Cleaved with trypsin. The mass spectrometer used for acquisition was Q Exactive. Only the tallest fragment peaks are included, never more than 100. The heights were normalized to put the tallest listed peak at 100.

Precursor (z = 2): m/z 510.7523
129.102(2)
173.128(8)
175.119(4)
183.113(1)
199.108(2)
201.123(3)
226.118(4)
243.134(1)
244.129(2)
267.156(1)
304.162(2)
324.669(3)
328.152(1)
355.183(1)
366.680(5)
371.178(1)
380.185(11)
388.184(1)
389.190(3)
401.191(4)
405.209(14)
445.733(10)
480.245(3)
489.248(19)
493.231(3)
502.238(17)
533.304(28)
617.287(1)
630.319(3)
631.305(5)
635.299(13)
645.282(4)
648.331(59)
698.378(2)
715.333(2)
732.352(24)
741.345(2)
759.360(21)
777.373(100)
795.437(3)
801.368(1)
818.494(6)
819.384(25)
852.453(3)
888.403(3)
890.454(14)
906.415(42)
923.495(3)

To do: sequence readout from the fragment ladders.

Charge 2+ and m/z 510.7523 put the neutral mass of the precursor at 1019.490 Da.

The y series is read from the C-terminus and starts from water plus a proton (19.018):
y1 175.119: +156.101 = R
y2 304.162: +129.043 = E
y3 405.209: +101.047 = T
y4 533.304: +128.095 = K
y5 648.331: +115.027 = D
y6 777.373: +129.042 = E
y7 890.454: +113.081 = L/I
Remaining mass between the last y ion and MH+: 130.04 = S with the terminal +43.01

Peptide matched to the spectrum: [Carbamyl]-SLEDKTER, computed mass 1019.488 Da. The mass differences alone cannot distinguish L from I.

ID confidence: 90%
Matched peaks: 777.373 is y6 | 648.331 is y5 | 533.304 is y4 | 759.360 is y6-H2O | 502.238 is precursor-NH3 2+ | 890.454 is y7 | 405.209 is y3 | 380.185 is y6-H2O 2+ | 445.733 is y7 2+ | 631.305 is y5-NH3 | 226.118 is b2-H2O | 175.119 is y1 | 389.190 is y6 2+ | 324.669 is y5 2+ | 630.319 is y5-H2O | 244.129 is b2 | 304.162 is y2 | 267.156 is y4 2+ | 388.184 is y3-NH3 | 243.134 is internal-LE